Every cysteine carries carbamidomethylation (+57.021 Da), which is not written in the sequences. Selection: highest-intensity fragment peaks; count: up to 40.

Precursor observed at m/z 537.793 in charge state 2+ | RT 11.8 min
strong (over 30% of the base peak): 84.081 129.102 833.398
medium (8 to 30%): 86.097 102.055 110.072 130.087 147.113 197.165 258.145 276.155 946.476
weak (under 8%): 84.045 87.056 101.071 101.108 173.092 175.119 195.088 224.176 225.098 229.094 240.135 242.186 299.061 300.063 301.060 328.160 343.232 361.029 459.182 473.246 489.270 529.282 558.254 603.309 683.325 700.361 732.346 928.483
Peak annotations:
y1	147.113
y2	276.155
y4	489.270
y5	603.309
y6	732.346
y7	833.398
y8	946.476
b2	242.186
b3	343.232
b6	700.361
b8	928.483
y1-18	129.102
y1-17	130.087
y2-18	258.145
b2-18	224.176
a1	101.108
prec-17(2+)	529.282
internal NNV	328.160
internal TENN	459.182
immonium E-18	84.045
immonium K-17	84.081
immonium L/I	86.097
immonium N	87.056
immonium E	102.055
Possible peptides:
* KLTENNVEK (secure)
Modifications: none
Formula: C45H79N13O17
Bond coverage: 8 of 8
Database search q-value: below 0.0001
Protein match: Mitochondria-eating protein (MEDL_28628, A0A8S3S2N4)
Protein positions: 340-348
Taxon: Mytilus edulis
Order not shown by the fragments: none

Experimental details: Organism(s): Mytilus edulis. Sample details: material: digestive gland mitochondria; extract: phosphoprotein enrichment; treatment: hypoxia-reoxygenation (10 min anoxia, 15 min reoxygenation). The peptides come from proteins digested with trypsin. Data were collected on Q Exactive.